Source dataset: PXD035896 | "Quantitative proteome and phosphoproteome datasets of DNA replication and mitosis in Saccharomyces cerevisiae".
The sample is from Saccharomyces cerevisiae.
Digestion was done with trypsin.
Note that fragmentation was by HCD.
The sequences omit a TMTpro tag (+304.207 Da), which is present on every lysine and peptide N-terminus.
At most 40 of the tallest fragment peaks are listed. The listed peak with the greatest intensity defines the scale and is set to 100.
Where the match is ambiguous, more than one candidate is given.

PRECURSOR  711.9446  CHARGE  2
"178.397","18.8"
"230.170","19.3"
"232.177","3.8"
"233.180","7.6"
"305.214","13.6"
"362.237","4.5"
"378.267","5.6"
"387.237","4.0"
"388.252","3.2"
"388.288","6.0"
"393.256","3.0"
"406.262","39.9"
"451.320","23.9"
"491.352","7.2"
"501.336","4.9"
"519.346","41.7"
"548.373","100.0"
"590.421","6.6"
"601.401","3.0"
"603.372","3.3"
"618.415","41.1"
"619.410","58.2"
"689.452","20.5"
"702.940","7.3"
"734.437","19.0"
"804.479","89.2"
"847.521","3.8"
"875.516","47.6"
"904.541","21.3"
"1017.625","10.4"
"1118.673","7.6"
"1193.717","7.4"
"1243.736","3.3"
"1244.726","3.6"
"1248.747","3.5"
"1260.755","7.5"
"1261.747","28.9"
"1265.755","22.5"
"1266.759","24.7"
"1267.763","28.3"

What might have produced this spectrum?
TIVADAPK
Match confidence: 99%

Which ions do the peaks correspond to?
451.320 y1, 548.373 y2, 619.410 y3, 734.437 y4, 904.541 y6, 1017.625 y7, 406.262 b1, 519.346 b2, 618.415 b3, 689.452 b4, 804.479 b5, 875.516 b6, 601.401 y3-H2O, 501.336 b2-H2O, 378.267 a1, 491.352 a2, 590.421 a3, 847.521 a6, 702.940 precursor-H2O^2, 305.214 intact tag

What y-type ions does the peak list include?
y1, y2, y3, y4, y6 and y7.

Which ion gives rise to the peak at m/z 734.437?
m/z 734.437 = y4; the last 4 residues (DAPK), charge 1+.

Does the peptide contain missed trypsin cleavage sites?
It has none.

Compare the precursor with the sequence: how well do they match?
The calculated m/z is 711.9442, so the error is +0.5 ppm.